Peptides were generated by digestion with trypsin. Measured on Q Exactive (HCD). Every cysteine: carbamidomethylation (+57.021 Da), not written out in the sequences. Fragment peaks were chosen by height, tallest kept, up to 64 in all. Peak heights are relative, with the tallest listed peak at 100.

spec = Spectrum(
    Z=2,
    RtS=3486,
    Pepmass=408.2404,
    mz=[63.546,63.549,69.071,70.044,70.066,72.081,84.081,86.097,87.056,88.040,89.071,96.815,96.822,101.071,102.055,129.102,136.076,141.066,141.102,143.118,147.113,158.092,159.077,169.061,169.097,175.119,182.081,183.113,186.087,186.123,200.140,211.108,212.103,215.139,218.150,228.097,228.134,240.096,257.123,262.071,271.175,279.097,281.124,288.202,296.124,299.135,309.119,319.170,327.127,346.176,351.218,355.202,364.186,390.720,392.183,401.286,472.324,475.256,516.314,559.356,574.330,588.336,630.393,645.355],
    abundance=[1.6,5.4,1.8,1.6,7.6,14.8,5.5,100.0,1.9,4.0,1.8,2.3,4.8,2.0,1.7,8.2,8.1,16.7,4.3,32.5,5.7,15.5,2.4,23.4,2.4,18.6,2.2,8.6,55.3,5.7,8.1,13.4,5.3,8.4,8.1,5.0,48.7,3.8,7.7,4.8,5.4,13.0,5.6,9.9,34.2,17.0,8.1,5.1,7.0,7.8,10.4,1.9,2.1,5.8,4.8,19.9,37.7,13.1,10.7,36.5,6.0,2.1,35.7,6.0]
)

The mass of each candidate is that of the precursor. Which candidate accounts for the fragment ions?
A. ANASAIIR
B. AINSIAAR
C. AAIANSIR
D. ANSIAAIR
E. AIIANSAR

It's A: ANASAIIR.

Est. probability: 99%
Ions assigned: imm. L/I 86.097; b2 186.087; y4 472.324; y5 559.356; y6 630.393; b2-NH3 169.061; y3 401.286; y1 175.119; int. AS-H2O 141.066; a2 158.092; y2 288.202; b3 257.123; b4-NH3 327.127; y2-NH3 271.175; b3-NH3 240.096; int. AS 159.077; imm. N 87.056